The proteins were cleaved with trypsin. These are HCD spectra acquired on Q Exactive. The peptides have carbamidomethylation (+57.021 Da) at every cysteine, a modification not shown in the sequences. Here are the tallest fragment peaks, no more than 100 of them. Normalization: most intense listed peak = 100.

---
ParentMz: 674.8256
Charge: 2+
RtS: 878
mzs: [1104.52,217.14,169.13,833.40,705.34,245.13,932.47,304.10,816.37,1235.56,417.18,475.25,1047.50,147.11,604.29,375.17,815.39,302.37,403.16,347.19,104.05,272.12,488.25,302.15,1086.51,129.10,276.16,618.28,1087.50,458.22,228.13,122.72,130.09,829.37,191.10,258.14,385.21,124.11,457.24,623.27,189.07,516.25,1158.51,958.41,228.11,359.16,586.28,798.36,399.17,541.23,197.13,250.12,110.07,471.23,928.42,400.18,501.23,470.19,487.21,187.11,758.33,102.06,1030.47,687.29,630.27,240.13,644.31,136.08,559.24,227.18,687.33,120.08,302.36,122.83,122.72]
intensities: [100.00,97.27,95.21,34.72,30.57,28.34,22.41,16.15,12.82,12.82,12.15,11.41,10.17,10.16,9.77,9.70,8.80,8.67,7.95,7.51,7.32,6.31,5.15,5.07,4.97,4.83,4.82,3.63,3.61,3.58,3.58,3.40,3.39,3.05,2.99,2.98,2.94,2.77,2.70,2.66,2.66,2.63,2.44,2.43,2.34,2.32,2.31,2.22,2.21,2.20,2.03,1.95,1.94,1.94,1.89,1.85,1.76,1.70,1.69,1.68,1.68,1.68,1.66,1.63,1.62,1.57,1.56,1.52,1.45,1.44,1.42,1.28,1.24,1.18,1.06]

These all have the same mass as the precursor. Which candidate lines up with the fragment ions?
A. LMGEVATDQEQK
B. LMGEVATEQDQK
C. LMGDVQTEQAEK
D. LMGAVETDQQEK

Select C (LMGDVQTEQAEK). Number of matched b and y ions: 7 for A, 7 for B, 17 for C and 8 for D.

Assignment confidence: near certain
Peak labels:
- y1, 147.11
- y2, 276.16
- y3, 347.19
- y4, 475.25
- y5, 604.29
- y6, 705.34
- y7, 833.40
- y8, 932.47
- y9, 1047.50
- y10, 1104.52
- y11, 1235.56
- y11++, 618.28
- b2, 245.13
- b3, 302.15
- b4, 417.18
- b5, 516.25
- b6, 644.31
- y1-H2O, 129.10
- y1-NH3, 130.09
- y2-H2O, 258.14
- y4-H2O, 457.24
- y4-NH3, 458.22
- y5-H2O, 586.28
- y6-H2O, 687.33
- y7-H2O, 815.39
- y7-NH3, 816.37
- y9-NH3, 1030.47
- y10-H2O, 1086.51
- y10-NH3, 1087.50
- b4-H2O, 399.17
- a2, 217.14
- a5, 488.25
- internal-MG, 189.07
- internal-VQ, 228.13
- internal-GDV, 272.12
- internal-MGD, 304.10
- internal-QTE, 359.16
- internal-GDVQ, 400.18
- internal-MGDV, 403.16
- internal-QTEQ, 487.21
- imm. E, 102.06
- imm. M, 104.05